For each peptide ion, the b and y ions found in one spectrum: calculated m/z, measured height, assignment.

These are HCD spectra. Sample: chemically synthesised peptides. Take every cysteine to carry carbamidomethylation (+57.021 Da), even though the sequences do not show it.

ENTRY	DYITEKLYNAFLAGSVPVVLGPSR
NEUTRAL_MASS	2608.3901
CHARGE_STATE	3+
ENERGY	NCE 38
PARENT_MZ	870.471
mass;rel. int.;ion
824.499;100;y_8+
1067.621;23;y_11+
279.098;17;b_2+
416.225;16;y_4+
1138.658;15;y_12+
628.378;13;y_6+
529.309;10;y_5+
606.301;10;b_10++
1211.594;9;b_10+
392.182;8;b_3+
923.567;6;y_9+
1010.599;6;y_10+
863.451;6;b_7+
359.204;5;y_3+
570.782;5;b_9++
175.119;4;y_1+
1251.742;4;y_13+
1358.663;4;b_11+
727.446;4;y_7+
1140.557;4;b_9+
750.367;3;b_6+
1026.514;3;b_8+
412.753;3;y_8++
493.229;3;b_4+
622.272;2;b_5+
991.517;1;b_18++

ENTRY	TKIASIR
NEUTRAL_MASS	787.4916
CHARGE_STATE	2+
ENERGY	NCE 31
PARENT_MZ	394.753
mass;rel. int.;ion
559.356;100;y_5+
446.272;44;y_4+
175.119;17;y_1+
230.150;14;b_2+
375.235;8;y_3+
344.229;8;y_6++
343.234;8;b_3+
288.203;3;y_2+
687.451;2;y_6+

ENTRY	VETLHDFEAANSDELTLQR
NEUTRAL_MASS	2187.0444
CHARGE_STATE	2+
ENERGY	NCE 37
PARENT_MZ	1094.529
mass;rel. int.;ion
759.436;100;y_6+
229.118;98;b_2+
175.119;93;y_1+
330.166;89;b_3+
1217.612;83;y_11+
1608.750;79;y_14+
1146.575;73;y_10+
1493.723;68;y_13+
695.336;60;b_6+
1346.655;51;y_12+
630.393;42;y_5+
1075.538;35;y_9+
517.309;32;y_4+
961.495;27;y_8+
580.309;23;b_5+
416.262;22;y_3+
1745.809;20;y_15+
303.178;20;y_2+
1042.484;18;b_9+
971.447;16;b_8+
842.404;15;b_7+
873.408;14;y_15++
1671.750;12;b_15+
943.444;11;b_17++
1113.521;10;b_10+
1885.881;7;b_17+

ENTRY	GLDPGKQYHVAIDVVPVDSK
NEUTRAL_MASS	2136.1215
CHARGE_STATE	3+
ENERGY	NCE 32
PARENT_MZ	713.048
mass;rel. int.;ion
545.293;100;y_5+
498.749;46;b_9++
234.145;34;y_2+
1042.578;26;y_10+
697.857;24;b_13++
171.113;23;b_2+
926.502;22;y_17++
548.283;22;b_10++
858.457;21;y_8+
286.140;19;b_3+
971.541;18;y_9+
583.801;18;b_11++
859.431;17;b_8+
349.172;16;y_3+
644.361;15;y_6+
743.430;12;y_7+
147.113;10;y_1+
747.391;10;b_14++
640.343;8;b_12++
996.490;8;b_9+
1141.646;6;y_11+
796.925;5;b_15++
877.975;4;y_16++
984.015;3;y_18++
448.240;3;y_4+
639.856;2;y_12++
1592.843;2;b_15+
849.465;2;y_15++
1278.705;2;y_12+
785.417;2;y_14++
696.367;2;b_7+
440.214;1;b_5+
1394.706;1;b_13+

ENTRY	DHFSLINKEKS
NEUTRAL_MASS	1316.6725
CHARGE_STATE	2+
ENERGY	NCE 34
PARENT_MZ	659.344
mass;rel. int.;ion
253.093;100;b_2+
400.162;28;b_3+
234.145;17;y_2+
1065.594;12;y_9+
918.525;12;y_8+
601.830;11;y_10++
487.194;10;b_4+
605.325;9;y_5+
600.278;8;b_5+
713.362;7;b_6+
606.822;6;b_10++
491.282;6;y_4+
718.409;5;y_6+
363.187;4;y_3+
831.493;4;y_7+
827.405;3;b_7+
106.050;3;y_1+
542.775;3;b_9++
1084.542;2;b_9+
955.500;2;b_8+

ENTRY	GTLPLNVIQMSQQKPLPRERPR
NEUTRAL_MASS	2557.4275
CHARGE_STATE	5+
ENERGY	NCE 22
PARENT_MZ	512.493
mass;rel. int.;ion
584.321;100;y_14+++
622.016;32;y_15+++
541.635;15;y_13+++
693.053;12;y_17+++
695.409;11;b_7+
596.340;8;b_6+
159.076;6;b_2+
655.039;6;y_16+++
497.955;6;y_12+++
730.748;3;y_18+++
746.429;3;y_12++
272.160;2;b_3+
369.213;1;b_4+
175.119;1;y_1+

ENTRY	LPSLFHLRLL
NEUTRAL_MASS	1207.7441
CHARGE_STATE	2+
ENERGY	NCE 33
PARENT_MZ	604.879
mass;rel. int.;ion
548.337;100;y_9++
998.615;57;y_8+
798.498;50;y_6+
651.430;42;y_5+
911.583;20;y_7+
1095.667;19;y_9+
514.371;19;y_4+
298.176;19;b_3+
499.811;18;y_8++
482.790;11;b_8++
401.287;10;y_3+
211.144;9;b_2+
456.295;9;y_7++
539.332;9;b_9++
326.219;7;y_5++
399.753;6;y_6++
695.388;4;b_6+
411.260;4;b_4+
558.329;2;b_5+
245.186;1;y_2+
808.472;1;b_7+
964.573;1;b_8+
1077.657;1;b_9+
132.102;1;y_1+

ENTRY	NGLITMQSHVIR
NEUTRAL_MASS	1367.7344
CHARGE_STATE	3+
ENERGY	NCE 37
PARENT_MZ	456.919
mass;rel. int.;ion
611.362;100;y_5+
739.421;99;y_6+
172.072;68;b_2+
870.461;57;y_7+
175.119;55;y_1+
971.509;51;y_8+
285.156;43;b_3+
524.330;40;y_4+
387.271;31;y_3+
288.203;29;y_2+
486.258;28;y_8++
435.734;19;y_7++
262.669;14;y_4++
306.185;12;y_5++
370.214;6;y_6++
542.800;4;y_9++
491.742;3;b_9++

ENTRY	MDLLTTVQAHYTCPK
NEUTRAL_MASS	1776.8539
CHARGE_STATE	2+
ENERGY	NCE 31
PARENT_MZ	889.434
mass;rel. int.;ion
360.159;100;b_3+
1305.626;65;y_11+
247.075;60;b_2+
1004.462;57;y_8+
1204.578;52;y_10+
1103.530;43;y_9+
805.366;41;y_6+
876.403;39;y_7+
244.166;36;y_2+
505.244;31;y_4+
668.307;24;y_5+
653.316;15;y_11++
147.113;14;y_1+
1418.710;9;y_12+
404.196;8;y_3+

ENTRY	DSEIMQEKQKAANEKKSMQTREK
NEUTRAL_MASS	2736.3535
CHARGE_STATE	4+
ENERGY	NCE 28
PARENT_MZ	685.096
mass;rel. int.;ion
765.063;100;y_19+++
802.758;55;y_20+++
845.772;34;y_21+++
332.109;29;b_3+
721.383;21;y_18+++
760.896;19;y_13++
203.066;14;b_2+
879.435;13;y_7+
678.697;13;y_17+++
725.378;11;y_12++
445.193;11;b_4+
568.316;11;y_9++
635.683;9;y_16+++
504.269;8;y_8++
620.316;7;b_16+++
689.859;6;y_11++
824.944;6;y_14++
661.363;5;y_5+
644.814;5;b_11++
888.973;4;y_15++
865.923;4;b_15++
680.332;4;b_12++
1007.530;4;y_8+
792.403;3;y_6+
550.298;3;y_14+++
801.875;3;b_14++
576.233;2;b_5+
864.423;2;b_22+++
609.295;2;b_10++
507.600;2;y_13+++
592.984;2;y_15+++
440.221;2;y_7++
833.335;2;b_7+
533.304;2;y_4+
953.020;2;y_16++
1017.542;2;y_17++
632.838;2;y_10++
649.326;2;b_17+++
693.007;2;b_18+++
147.113;1;y_1+

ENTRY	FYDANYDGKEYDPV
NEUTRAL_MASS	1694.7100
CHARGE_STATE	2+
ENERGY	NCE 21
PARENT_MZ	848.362
mass;rel. int.;ion
215.139;100;y_2+
1481.586;63;b_12+
922.415;21;y_8+
426.166;16;b_3+
774.309;14;b_6+
1085.479;14;y_9+
1366.559;14;b_11+
330.166;13;y_3+
741.296;12;b_12++
1199.521;11;y_10+
1270.559;6;y_11+
497.203;5;b_4+
807.388;5;y_7+
1203.495;5;b_10+
611.246;4;b_5+
789.823;3;b_13++
693.296;3;y_12++
750.367;2;y_6+

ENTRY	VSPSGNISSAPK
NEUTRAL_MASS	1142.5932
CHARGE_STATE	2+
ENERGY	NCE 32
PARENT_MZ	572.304
mass;rel. int.;ion
479.254;100;y_10++
860.447;22;y_9+
957.500;19;y_10+
773.415;12;y_8+
522.770;9;y_11++
244.166;9;y_2+
187.108;8;b_2+
489.267;7;y_5+
742.373;3;b_8+
602.351;3;y_6+
1044.532;2;y_11+
716.394;2;y_7+
402.235;1;y_4+
315.203;1;y_3+
147.113;1;y_1+
430.727;1;y_9++

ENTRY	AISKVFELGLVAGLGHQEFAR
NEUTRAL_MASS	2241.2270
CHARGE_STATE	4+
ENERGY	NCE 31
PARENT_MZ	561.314
mass;rel. int.;ion
543.278;100;y_10++
507.759;47;y_9++
592.812;39;y_11++
945.540;25;b_9+
677.865;23;y_13++
844.406;19;y_7+
422.707;18;y_7++
775.435;16;b_7+
650.326;15;y_5+
1058.625;12;b_10+
394.196;10;y_6++
479.249;8;y_8++
175.119;8;y_1+
787.385;8;y_6+
522.267;8;y_4+
649.354;7;y_12++
1014.512;7;y_9+
1085.549;6;y_10+
185.128;6;b_2+
686.709;6;y_19+++
734.407;6;y_14++
393.224;5;y_3+
872.462;5;y_16++
473.274;4;b_9++
888.519;3;b_8+
499.324;3;b_5+
957.490;3;y_8+
646.392;3;b_6+
798.928;2;y_15++
246.156;2;y_2+
921.997;2;y_17++
666.367;2;b_19+++
617.344;2;b_18+++
724.404;2;y_20+++
272.160;2;b_3+
529.816;1;b_10++
657.699;1;y_18+++
388.221;1;b_7++